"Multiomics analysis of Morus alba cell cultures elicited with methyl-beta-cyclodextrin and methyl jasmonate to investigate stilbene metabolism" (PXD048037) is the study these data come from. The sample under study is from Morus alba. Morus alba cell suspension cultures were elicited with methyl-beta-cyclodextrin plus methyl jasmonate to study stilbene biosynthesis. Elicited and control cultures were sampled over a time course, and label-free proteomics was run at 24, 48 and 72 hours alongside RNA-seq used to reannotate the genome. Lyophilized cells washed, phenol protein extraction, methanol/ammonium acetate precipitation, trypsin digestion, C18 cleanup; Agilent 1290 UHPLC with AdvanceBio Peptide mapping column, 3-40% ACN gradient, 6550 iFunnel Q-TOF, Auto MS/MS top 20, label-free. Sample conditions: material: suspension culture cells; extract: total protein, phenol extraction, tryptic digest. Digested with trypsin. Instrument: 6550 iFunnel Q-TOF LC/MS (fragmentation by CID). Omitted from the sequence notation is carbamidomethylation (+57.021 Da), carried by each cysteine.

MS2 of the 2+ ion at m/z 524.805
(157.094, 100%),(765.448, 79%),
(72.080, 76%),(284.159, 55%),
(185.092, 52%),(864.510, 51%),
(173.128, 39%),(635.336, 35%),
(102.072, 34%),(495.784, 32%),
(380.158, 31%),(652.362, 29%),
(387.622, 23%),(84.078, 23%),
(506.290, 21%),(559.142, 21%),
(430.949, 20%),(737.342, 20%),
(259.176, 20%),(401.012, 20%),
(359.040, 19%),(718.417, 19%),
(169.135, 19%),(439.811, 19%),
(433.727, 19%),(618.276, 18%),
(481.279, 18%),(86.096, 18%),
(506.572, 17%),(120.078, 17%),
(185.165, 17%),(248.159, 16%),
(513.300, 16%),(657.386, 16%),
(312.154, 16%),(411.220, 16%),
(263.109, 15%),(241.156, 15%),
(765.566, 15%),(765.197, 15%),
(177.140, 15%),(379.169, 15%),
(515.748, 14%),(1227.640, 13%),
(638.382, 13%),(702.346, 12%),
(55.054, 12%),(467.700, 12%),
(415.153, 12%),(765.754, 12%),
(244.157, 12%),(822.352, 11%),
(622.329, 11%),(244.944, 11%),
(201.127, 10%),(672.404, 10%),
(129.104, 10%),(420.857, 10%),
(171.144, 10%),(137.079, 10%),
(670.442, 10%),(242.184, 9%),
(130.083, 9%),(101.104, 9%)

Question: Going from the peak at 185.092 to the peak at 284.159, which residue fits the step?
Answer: Observed 99.067, residue mass 99.068, matched to valine (V).

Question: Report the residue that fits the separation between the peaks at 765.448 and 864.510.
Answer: It works out to 99.062, which fits valine (V) (residue mass 99.068).

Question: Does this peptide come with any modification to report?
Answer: No.

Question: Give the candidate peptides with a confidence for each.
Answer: SPVLQIYTK [near certain, 99%]

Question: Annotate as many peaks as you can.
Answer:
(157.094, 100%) [a2],(765.448, 79%) [y6],
(72.080, 76%) [imm(V)],(284.159, 55%) [b3],
(185.092, 52%) [b2],(864.510, 51%) [y7],
(173.128, 39%) [unassigned],(635.336, 35%) [y5-NH3],
(102.072, 34%) [unassigned],(495.784, 32%) [unassigned],
(380.158, 31%) [unassigned],(652.362, 29%) [y5],
(387.622, 23%) [unassigned],(84.078, 23%) [unassigned],
(506.290, 21%) [y4-H2O],(559.142, 21%) [unassigned],
(430.949, 20%) [unassigned],(737.342, 20%) [unassigned],
(259.176, 20%) [unassigned],(401.012, 20%) [unassigned],
(359.040, 19%) [unassigned],(718.417, 19%) [unassigned],
(169.135, 19%) [unassigned],(439.811, 19%) [unassigned],
(433.727, 19%) [unassigned],(618.276, 18%) [unassigned],
(481.279, 18%) [y8++],(86.096, 18%) [imm(L/I)],
(506.572, 17%) [unassigned],(120.078, 17%) [unassigned],
(185.165, 17%) [unassigned],(248.159, 16%) [y2],
(513.300, 16%) [unassigned],(657.386, 16%) [unassigned],
(312.154, 16%) [unassigned],(411.220, 16%) [y3],
(263.109, 15%) [unassigned],(241.156, 15%) [unassigned],
(765.566, 15%) [unassigned],(765.197, 15%) [unassigned],
(177.140, 15%) [unassigned],(379.169, 15%) [unassigned],
(515.748, 14%) [unassigned],(1227.640, 13%) [unassigned],
(638.382, 13%) [b6],(702.346, 12%) [unassigned],
(55.054, 12%) [unassigned],(467.700, 12%) [unassigned],
(415.153, 12%) [unassigned],(765.754, 12%) [unassigned],
(244.157, 12%) [unassigned],(822.352, 11%) [unassigned],
(622.329, 11%) [unassigned],(244.944, 11%) [unassigned],
(201.127, 10%) [unassigned],(672.404, 10%) [unassigned],
(129.104, 10%) [unassigned],(420.857, 10%) [unassigned],
(171.144, 10%) [unassigned],(137.079, 10%) [unassigned],
(670.442, 10%) [unassigned],(242.184, 9%) [unassigned],
(130.083, 9%) [unassigned],(101.104, 9%) [unassigned]

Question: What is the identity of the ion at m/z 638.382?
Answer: Identity of m/z 638.382: b6 - the first 6 residues (SPVLQI), charge 1+.